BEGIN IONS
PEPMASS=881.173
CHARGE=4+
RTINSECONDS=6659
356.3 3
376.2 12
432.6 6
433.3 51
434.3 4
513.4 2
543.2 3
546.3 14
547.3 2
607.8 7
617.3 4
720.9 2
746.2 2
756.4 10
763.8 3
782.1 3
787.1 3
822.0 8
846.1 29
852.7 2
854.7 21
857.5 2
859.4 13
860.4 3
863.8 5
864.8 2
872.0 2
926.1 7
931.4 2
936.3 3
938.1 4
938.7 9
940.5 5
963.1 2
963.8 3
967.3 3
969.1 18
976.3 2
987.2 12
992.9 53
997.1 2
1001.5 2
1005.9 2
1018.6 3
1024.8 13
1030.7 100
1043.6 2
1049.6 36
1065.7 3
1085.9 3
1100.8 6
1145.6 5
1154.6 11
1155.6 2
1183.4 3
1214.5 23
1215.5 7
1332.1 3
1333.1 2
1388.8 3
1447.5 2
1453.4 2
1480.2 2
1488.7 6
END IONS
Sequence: [+229.1629]-ILQDC[+57.0215]PEEPEAMNDEEQFEEIEAIGK[+229.1629]
Assignment confidence: 90%
Modifications: a TMT 6/10/11-plex tag on the N-terminus, carbamidomethylation on C5 and a TMT 6/10/11-plex tag on K26; Chemical formula: C145[13C]8H239N33[15N]2O55S2; Calculated mass: 3520.6631 Da; Share of listed intensity explained: 29%; Bonds covered: 9 of 25; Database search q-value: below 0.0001; Organism: Mus musculus; Observed mass: 3520.663 Da
Matched peaks:
376.2 y1
433.3 y2
434.3 y2 13C
546.3 y3
547.3 y3 13C
617.3 y4
756.4 b11++
859.4 b5
860.4 b5 13C
931.4 y14-H2O++
940.5 y14++
1154.6 y18++
1214.5 b8
1215.5 b8 13C
1388.8 b21++
1488.7 b23++

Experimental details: Organism(s): Mus musculus. Digestion enzyme: trypsin. Ions fragmented via CID. Fragments were measured at unit resolution, so match them within 0.5 m/z.